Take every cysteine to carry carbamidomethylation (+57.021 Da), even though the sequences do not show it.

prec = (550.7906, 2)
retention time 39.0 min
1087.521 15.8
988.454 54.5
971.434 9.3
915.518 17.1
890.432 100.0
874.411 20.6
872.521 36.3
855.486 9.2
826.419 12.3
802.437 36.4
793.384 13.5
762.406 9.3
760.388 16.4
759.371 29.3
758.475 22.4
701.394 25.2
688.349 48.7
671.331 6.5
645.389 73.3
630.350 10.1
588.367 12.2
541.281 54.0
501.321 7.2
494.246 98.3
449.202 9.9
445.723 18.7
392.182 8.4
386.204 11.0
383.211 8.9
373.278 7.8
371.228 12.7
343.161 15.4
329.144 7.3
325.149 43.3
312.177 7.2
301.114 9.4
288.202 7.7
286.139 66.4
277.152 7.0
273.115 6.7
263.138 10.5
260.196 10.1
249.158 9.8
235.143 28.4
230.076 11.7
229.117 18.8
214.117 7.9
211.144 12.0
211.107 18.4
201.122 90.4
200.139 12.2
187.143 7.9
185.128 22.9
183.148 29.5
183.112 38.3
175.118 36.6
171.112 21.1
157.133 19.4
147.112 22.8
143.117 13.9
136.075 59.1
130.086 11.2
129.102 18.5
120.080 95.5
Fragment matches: 120.080: imm F; 175.118: y1; 183.148: a2; 211.144: b2; 288.202: y2; 445.723: y7++; 494.246: y8++; 793.384: y6; 890.432: y7
Rank 1: LPPNFDELR
Probability correct: 99%
PTMs: none; Molecular formula: C50H77N13O15; Intensity explained: 26%; Cleavages seen: 5 of 8; Measured neutral mass: 1099.567 Da; Residues the ladder does not order: N4-E7

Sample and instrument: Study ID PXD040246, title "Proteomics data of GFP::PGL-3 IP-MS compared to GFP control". Species: Caenorhabditis elegans. Conditions of this sample: material: embryos; treatment: heat stress (26 °C); extract: GFP-Trap immunoprecipitation. The digesting enzyme was trypsin. Tandem mass spectra were obtained on Orbitrap Exploris 480 by means of HCD fragmentation.